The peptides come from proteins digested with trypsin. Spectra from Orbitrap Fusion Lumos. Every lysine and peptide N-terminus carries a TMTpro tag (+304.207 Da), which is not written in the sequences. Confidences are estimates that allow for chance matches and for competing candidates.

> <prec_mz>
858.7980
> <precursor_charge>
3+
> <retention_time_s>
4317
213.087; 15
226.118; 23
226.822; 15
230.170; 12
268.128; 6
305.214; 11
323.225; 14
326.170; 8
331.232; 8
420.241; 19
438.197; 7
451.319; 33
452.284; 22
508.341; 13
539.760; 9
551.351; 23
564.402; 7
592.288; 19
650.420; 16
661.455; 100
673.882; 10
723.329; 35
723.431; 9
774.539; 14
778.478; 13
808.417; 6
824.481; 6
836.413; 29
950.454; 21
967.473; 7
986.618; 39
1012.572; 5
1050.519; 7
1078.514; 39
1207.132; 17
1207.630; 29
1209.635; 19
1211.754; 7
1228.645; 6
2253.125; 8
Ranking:
1. N[Deamidated]GDMLNQPSTPQPDIPLK (very strong, 99%)
Precursor error: +2.5 ppm | Matched intensity: 62% | Backbone bonds with an ion: 11 of 17
Fragment annotation: y3 661.455 | y6 986.618 | b7 1078.514 | b4 723.329 | y1 451.319 | b5 836.413 | int(QP) 226.118 | b6 950.454 | b3 592.288 | b1 420.241 | int(PD) 213.087 | y4 774.539 | whole tag 305.214 | int(PDI) 326.170 | y3^2 331.232 | y2 564.402 | int(PQPD) 438.197 | a7 1050.519 | a5 808.417